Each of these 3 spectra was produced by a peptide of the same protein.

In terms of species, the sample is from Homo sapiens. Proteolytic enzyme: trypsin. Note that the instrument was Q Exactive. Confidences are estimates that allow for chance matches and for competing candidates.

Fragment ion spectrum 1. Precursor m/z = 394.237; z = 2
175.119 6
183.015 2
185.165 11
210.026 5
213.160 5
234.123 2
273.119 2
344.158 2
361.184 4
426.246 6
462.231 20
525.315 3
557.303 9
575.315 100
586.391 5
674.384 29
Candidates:
1. IVLTADR: almost certain
Fragment ions: 175.12 y1 | 185.17 a2 | 213.16 b2 | 273.12 y2-NH3 | 344.16 y3-NH3 | 361.18 y3 | 462.23 y4 | 557.30 y5-H2O | 575.32 y5 | 674.38 y6

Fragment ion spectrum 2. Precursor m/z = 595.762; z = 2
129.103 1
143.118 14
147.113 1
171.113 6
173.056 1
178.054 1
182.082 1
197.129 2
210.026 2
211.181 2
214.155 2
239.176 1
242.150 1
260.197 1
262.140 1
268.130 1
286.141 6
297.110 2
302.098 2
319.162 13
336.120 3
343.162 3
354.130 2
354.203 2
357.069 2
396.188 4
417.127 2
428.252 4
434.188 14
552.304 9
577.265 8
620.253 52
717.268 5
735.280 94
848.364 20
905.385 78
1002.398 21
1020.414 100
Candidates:
1. GLDGLDGEDGDK: almost certain
Fragment ions: 129.10 y1-H2O | 143.12 a2 | 147.11 y1 | 171.11 b2 | 173.06 int DG | 262.14 y2 | 268.13 b3-H2O | 286.14 b3 | 302.10 int DGE | 319.16 y3 | 343.16 b4 | 417.13 int DGED | 434.19 y4 | 620.25 y6 | 717.27 y7-H2O | 735.28 y7 | 848.36 y8 | 905.39 y9 | 1002.40 y10-H2O | 1020.41 y10

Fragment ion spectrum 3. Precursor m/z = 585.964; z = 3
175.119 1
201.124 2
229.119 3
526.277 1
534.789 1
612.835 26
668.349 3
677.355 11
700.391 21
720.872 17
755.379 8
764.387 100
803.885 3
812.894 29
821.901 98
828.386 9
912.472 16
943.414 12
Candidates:
1. IDSSEGVRPDGFAHIR: almost certain
Fragment ions: 175.12 y1 | 201.12 a2 | 229.12 b2 | 526.28 y9-NH3++ | 534.79 y9++ | 612.84 y11++ | 668.35 y12-H2O++ | 677.36 y12++ | 700.39 y6 | 720.87 y13++ | 755.38 y14-H2O++ | 764.39 y14++ | 812.89 y15-H2O++ | 821.90 y15++ | 912.47 y8

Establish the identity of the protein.
Collagen alpha-3(VI) chain (COL6A3, P12111).